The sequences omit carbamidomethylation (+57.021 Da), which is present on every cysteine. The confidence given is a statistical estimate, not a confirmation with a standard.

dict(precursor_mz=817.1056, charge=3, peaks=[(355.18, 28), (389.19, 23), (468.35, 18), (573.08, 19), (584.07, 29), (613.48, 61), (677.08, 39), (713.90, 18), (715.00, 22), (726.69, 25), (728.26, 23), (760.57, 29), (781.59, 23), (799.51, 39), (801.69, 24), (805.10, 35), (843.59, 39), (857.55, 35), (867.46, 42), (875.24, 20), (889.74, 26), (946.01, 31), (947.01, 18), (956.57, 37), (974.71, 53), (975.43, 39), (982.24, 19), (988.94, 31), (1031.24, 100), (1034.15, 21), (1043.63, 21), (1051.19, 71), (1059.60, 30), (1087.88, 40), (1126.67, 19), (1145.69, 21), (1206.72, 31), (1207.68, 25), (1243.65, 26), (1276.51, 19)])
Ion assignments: 389.19 -> y3 +IEK; 857.55 -> y8; 1059.60 -> y10 +SD; 1206.72 -> y11 +F; 760.57 -> y14++ +LTV; 468.35 -> b5; 1043.63 -> b12; 573.08 -> b13++ +T; 1243.65 -> b14 +V; 875.24 -> b19++; 974.71 -> b21++ +QA; 1031.24 -> b22++ +L; 1087.88 -> b23++ +I; 1126.67 -> b13-H2O; 613.48 -> b14-H2O++; 1207.68 -> y11 13C
Peptide call: VGVLVGSGM[Oxidation]GGLTVFSDGVQALIEK
Assignment confidence: 90%
Formula: C108H181N27O35S; Calculated monoisotopic mass: 2448.2934 Da; Error: +0.6 ppm; Matched intensity: 43%; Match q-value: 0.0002; Protein match: 3-oxoacyl-[acyl-carrier-protein] synthase I, chloroplastic (KP509_22G047800, A0A8T2S7H5); Stretches of unproven order: V1-V5, G6-G11, S16-D17, G18-V19, Q20-A21, E24-K25

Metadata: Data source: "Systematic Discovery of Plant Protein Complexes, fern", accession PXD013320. Sample species: Ceratopteris richardii. Recorded for this sample: run type: fraction series; material: frond extract; extract: native extract, size exclusion chromatography. The peptides come from proteins digested with trypsin. The spectra were recorded on Orbitrap Fusion. MS2 resolution: low (0.5 m/z tolerance).